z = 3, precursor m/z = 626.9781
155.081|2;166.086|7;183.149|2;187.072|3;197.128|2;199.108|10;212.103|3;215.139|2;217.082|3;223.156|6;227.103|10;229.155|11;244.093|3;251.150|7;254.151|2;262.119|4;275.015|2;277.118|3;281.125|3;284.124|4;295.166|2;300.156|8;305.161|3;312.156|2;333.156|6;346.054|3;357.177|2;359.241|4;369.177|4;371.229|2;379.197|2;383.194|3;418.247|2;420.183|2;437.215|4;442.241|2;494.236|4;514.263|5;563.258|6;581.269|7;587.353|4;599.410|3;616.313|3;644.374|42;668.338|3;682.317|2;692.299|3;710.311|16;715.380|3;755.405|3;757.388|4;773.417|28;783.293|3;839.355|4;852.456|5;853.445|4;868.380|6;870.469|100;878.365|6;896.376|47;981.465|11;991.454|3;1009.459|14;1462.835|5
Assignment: HIGEGSEEGLPEGVERAL - secure, 99%
Mods: none; Chemical formula: C79H127N23O30; Calculated mass: 1877.9119 Da; Error: +0.3 ppm; Matched intensity: 81%; Backbone bonds with an ion: 12 of 17; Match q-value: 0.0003; Protein: peptidylprolyl isomerase (fkb-6, O45418); Residues: 174-191; Organism: Caenorhabditis elegans; Measured neutral mass: 1877.912 Da; Stretches of unproven order: H1-I2, G3-E4, V14-E15, R16-L18
What each peak is: [(187.072, "int(GE)"), (199.108, "int(PE-CO)"), (217.082, "int(SE)"), (223.156, "a2"), (227.103, "int(PE)"), (244.093, "int(GEG)"), (251.150, "b2"), (284.124, "int(PEG)"), (300.156, "int(IGE)"), (357.177, "int(IGEG)"), (359.241, "y3"), (383.194, "int(PEGV)"), (420.183, "b8++"), (437.215, "b4"), (442.241, "int(GVER)"), (494.236, "b5"), (563.258, "b6-H2O"), (581.269, "b6"), (587.353, "y5"), (644.374, "y6"), (668.338, "int(PEGVER)"), (682.317, "a7"), (692.299, "b7-H2O"), (710.311, "b7"), (755.405, "y7-H2O"), (773.417, "y7"), (839.355, "b8"), (852.456, "y8-H2O"), (853.445, "y8-NH3"), (868.380, "a9"), (870.469, "y8"), (878.365, "b9-H2O"), (896.376, "b9"), (981.465, "a10"), (991.454, "b10-H2O"), (1009.459, "b10")]

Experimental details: The origin of the sample is Caenorhabditis elegans. Recorded for this sample: strain: syp-4::ha(ie29); gfp::cosa-1(meIs8); genotype: HA-tagged SYP-4, GFP-tagged COSA-1; material: meiotic nuclei from germline; time: young adult (48 hours after L1); medium: peptone-enriched nematode growth medium with E. coli OP50; treatment: bait: anti-HA antibody (SYP-4::HA); extract: anti-HA immunoprecipitation, in-gel digestion. Digestion was done with chymotrypsin.